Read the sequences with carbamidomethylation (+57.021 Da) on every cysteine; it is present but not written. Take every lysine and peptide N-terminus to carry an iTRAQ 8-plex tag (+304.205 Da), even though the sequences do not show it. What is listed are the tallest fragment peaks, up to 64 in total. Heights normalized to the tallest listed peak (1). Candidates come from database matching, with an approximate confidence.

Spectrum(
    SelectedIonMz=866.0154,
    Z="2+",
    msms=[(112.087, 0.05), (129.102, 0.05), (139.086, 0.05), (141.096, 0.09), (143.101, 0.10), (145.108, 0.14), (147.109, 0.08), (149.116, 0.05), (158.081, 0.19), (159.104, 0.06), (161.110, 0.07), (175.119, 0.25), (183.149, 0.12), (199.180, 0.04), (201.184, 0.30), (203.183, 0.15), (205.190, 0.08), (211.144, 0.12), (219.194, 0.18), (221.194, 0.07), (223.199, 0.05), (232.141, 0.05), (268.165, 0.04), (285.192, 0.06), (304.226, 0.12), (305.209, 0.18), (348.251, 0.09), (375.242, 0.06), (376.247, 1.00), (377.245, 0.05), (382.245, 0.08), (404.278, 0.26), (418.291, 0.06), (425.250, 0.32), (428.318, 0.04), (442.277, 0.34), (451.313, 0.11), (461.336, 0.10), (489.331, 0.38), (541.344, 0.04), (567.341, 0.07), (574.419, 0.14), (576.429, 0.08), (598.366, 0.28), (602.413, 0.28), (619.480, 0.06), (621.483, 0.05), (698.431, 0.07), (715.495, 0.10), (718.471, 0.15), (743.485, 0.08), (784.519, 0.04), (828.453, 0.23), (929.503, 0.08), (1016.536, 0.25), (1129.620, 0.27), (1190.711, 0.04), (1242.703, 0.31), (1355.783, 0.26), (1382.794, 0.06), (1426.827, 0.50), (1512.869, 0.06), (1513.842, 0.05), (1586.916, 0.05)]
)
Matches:
1. AILLSTTEGVPLGR, probability 99%
Mods: only the fixed ones; Chemical formula: C70[13C]7H135N20[15N]O23; Backbone bonds with an ion: 11 of 13; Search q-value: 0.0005; Protein match: Uncharacterized protein (PTTT1_LOCUS1581, A0A8J9WZB4); Location: 31-44; Precursor neutral mass: 1730.016 Da; Order taken from the database: T7-E8, P11-L12
Assignments: 112.087 imm R-NH3, 175.119 y1, 183.149 int. PL-CO, 211.144 int. PL, 232.141 y2, 268.165 int. PLG, 348.251 a1, 376.247 b1, 425.250 y4-NH3, 442.277 y4, 461.336 a2, 489.331 b2, 541.344 y5, 574.419 a3, 598.366 y6, 602.413 b3, 715.495 b4, 784.519 b5-H2O, 828.453 y8, 929.503 y9, 1016.536 y10, 1129.620 y11, 1242.703 y12, 1355.783 y13

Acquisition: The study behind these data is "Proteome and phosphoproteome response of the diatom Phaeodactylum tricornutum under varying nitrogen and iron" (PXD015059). The sample was sourced from Phaeodactylum tricornutum. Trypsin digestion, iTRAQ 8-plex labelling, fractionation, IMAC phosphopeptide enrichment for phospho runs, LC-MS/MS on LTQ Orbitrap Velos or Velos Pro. Sample conditions: material: cells. The peptides come from proteins digested with trypsin. Acquisition was done on LTQ Orbitrap Velos.